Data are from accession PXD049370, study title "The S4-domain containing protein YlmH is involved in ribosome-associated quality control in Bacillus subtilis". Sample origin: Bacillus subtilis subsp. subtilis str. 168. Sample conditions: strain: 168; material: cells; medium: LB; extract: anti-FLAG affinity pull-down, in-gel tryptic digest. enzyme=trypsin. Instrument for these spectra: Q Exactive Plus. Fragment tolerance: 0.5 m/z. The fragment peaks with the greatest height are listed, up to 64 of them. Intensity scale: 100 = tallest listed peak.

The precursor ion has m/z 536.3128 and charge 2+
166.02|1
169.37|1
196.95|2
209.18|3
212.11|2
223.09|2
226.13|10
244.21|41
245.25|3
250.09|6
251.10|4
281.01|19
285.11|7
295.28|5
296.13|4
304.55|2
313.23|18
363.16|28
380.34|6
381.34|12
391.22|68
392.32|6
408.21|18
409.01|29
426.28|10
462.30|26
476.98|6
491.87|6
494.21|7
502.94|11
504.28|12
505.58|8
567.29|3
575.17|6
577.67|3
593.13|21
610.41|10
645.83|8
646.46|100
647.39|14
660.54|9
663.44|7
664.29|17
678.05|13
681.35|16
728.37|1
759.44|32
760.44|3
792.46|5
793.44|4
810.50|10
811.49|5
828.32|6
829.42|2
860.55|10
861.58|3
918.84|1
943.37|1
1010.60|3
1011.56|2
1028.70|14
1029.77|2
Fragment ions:
244.21 y2
391.22 y3
462.30 y4
646.46 y6
759.44 y7
380.34 y7^2
860.55 y8
212.11 b2
313.23 b3
426.28 b4
610.41 b6
681.35 b7
226.13 y2-H2O
295.28 b3-H2O
408.21 b4-H2O
663.44 b7-H2O
810.50 b8-H2O
285.11 a3
392.32 y3 iso1
647.39 y6 iso1
760.44 y7 iso1
861.58 y8 iso1
Putative peptide: (+26)-QGTILAAFPK
How sure: 0.80